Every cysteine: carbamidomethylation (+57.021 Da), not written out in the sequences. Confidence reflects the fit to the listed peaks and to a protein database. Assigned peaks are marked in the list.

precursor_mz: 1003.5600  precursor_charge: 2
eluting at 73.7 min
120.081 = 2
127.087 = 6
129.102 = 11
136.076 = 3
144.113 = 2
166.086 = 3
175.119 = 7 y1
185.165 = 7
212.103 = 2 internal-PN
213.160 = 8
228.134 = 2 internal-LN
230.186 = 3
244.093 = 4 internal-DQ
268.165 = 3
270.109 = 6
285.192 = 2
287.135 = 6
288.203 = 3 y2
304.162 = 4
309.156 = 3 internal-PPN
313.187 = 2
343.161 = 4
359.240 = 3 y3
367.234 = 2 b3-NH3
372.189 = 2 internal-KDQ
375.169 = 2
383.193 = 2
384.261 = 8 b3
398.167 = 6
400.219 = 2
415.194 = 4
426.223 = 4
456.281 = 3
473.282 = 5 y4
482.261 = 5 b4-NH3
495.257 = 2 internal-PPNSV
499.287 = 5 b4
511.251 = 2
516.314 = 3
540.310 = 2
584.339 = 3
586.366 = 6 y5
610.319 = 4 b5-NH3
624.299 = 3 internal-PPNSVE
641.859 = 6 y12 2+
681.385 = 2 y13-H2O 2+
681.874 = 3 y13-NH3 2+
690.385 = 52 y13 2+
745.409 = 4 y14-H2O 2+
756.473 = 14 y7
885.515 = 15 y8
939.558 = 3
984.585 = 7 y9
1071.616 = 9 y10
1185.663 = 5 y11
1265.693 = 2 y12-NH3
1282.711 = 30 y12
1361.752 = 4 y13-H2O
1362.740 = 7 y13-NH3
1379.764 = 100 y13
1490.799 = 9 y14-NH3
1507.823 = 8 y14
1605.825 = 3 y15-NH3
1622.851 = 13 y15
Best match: (carb)-VLKDQPPNSVEGLLNALR [70%]; else VLK(carb)DQPPNSVEGLLNALR [30%]
The fragments leave the site open.
Protein: CYFIP-related Rac1 interactor B (CYRIB, Q9NUQ9)
Protein positions: 287-304
Protein's organism: Homo sapiens
Observed mass: 2005.105 Da

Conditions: The sample material stems from Homo sapiens. Proteins were digested with trypsin. Which fragmentation method? HCD.